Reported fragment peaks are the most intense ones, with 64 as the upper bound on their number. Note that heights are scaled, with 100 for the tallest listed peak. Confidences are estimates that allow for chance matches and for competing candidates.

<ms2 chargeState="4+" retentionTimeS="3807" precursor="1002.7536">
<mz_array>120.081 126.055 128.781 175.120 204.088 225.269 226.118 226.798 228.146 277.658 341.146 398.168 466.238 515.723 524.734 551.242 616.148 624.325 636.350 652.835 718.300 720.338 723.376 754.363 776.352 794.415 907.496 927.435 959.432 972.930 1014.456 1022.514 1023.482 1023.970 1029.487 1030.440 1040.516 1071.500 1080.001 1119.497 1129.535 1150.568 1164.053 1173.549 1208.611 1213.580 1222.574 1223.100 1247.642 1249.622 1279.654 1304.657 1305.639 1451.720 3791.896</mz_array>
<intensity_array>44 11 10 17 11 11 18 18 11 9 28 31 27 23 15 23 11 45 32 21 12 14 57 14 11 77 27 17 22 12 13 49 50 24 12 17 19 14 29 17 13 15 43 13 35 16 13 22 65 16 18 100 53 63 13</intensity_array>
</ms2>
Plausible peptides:
- TPSGSSSNTQTAPFGRPEDQLVSVLFGPQDLASGLYQR [0.90]
Formula: C174H271N49O60; Precursor error: +4.8 ppm; Matched intensity: 70%; Bond coverage: 18 of 37; Observed mass: 4006.985 Da
Annotation: 120.081: imm F | 175.120: y1 | 226.118: internal-PQ | 341.146: internal-PQD | 398.168: internal-GPQD | 466.238: y3 | 624.325: y11²⁺ | 636.350: y5 | 652.835: y12²⁺ | 718.300: b8 | 723.376: y6 | 794.415: y7 | 907.496: y8 | 959.432: b19²⁺ | 1014.456: b20-H2O²⁺ | 1022.514: y9 | 1023.482: b20²⁺ | 1030.440: b11-H2O | 1071.500: b21-NH3²⁺ | 1080.001: b21²⁺ | 1119.497: b12 | 1129.535: b22²⁺ | 1150.568: y10 | 1164.053: b23-H2O²⁺ | 1213.580: b24-H2O²⁺ | 1222.574: b24²⁺ | 1247.642: y11 | 1304.657: y12 | 1451.720: y13 | 3791.896: y36-H2O

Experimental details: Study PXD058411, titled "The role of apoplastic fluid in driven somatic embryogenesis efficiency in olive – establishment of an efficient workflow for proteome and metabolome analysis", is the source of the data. The sample was taken from Olea europaea subsp. europaea. Experimental condition: strain: cultivar Galega vulgar, embryogenic line; material: conditioned culture medium (secretome). For digestion, trypsin was used. The instrument in this experiment was Orbitrap Exploris 240.